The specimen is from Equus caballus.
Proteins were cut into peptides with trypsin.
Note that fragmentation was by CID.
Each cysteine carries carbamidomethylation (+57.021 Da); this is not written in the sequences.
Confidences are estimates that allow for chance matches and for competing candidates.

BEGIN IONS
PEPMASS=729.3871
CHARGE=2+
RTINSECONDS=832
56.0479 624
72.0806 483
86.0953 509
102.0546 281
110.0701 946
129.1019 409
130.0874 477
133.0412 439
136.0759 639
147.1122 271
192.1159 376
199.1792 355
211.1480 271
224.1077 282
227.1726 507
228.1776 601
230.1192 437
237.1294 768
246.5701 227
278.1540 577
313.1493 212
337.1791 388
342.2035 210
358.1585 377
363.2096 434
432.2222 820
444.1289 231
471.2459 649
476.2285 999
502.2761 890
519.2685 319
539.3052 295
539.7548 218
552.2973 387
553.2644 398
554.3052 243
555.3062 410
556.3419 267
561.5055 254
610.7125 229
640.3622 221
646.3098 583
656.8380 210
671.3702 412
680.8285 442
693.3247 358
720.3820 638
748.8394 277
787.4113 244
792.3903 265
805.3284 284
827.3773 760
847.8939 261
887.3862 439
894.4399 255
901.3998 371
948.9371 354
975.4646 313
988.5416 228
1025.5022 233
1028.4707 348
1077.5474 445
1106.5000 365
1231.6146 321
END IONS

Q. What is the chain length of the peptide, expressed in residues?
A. Number of residues: 13.

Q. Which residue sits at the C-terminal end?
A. Lysine, symbol K.

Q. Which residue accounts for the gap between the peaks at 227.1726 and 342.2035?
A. The distance between the peaks is 115.0309, which fits the residue mass of aspartate (D), 115.0269.

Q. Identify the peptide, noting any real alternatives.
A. LLDELSPHTAPHK
Est. probability: 0.98

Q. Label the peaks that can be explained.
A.
H immonium 110.0701
b4+ 471.2459
precursor-H2O++ 720.3820
L/I immonium 86.0953
b2+ 227.1726
y1-NH3+ 130.0874
b10+ 1077.5474
b6+ 671.3702
y1-H2O+ 129.1019
y6-NH3++ 337.1791
int LDE 358.1585
a2+ 199.1792
y11+ 1231.6146
E immonium 102.0546
y1+ 147.1122
y7+ 787.4113
b3+ 342.2035

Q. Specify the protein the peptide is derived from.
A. Ferrochelatase (FECH, F6SY68), residues 74 to 86.